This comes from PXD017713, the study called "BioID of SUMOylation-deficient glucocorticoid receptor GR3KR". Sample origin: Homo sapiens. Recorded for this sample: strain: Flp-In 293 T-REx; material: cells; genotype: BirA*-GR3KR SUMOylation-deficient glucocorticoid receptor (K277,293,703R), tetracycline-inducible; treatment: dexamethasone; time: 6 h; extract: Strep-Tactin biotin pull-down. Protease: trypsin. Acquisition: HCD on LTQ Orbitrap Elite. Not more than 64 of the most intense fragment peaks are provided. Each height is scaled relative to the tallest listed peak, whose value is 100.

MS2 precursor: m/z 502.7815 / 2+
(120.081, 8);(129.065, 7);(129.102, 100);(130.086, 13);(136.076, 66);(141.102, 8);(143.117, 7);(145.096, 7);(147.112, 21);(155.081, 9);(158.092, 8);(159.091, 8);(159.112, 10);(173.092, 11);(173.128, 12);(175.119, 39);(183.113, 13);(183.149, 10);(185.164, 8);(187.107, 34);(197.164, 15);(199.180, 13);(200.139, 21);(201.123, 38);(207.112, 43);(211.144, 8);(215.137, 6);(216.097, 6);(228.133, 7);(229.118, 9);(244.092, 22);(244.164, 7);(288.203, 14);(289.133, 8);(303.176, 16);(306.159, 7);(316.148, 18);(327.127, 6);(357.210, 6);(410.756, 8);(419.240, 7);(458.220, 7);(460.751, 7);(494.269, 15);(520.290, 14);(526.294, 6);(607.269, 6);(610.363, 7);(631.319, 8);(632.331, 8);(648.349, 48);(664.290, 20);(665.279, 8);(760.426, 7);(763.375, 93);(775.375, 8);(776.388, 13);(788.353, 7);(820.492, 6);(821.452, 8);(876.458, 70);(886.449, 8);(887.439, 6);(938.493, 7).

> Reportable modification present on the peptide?
No.

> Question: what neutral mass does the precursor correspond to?
1003.548 Da, obtained as 2 × (m/z − 1.00728).

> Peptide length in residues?
The peptide is 8 residues long.

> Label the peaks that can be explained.
y1 +R = 175.119, y2 +M = 306.159, y3 +I = 419.240, y4 +T = 520.290, y5 +Q = 648.349, y6 +D = 763.375, y7 +L = 876.458, b3 +KLD = 357.210, y1-17 = 158.092, y2-17 = 289.133, y5-17 = 631.319, p-17^2 = 494.269, internal LDQT = 458.220

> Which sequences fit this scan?
KLDQTIMR (99%)

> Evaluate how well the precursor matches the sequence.
The calculated m/z is 502.7815, so the error is 0.0 ppm.

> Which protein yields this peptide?
SWI/SNF-related matrix-associated actin-dependent regulator of chromatin subfamily D member 1 (SMARCD1, Q96GM5), residues 156 to 163; it is shared, with other genes numbering 1.

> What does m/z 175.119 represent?
You are looking at y1 at m/z 175.119, which corresponds to the last residue (R), charge 1+.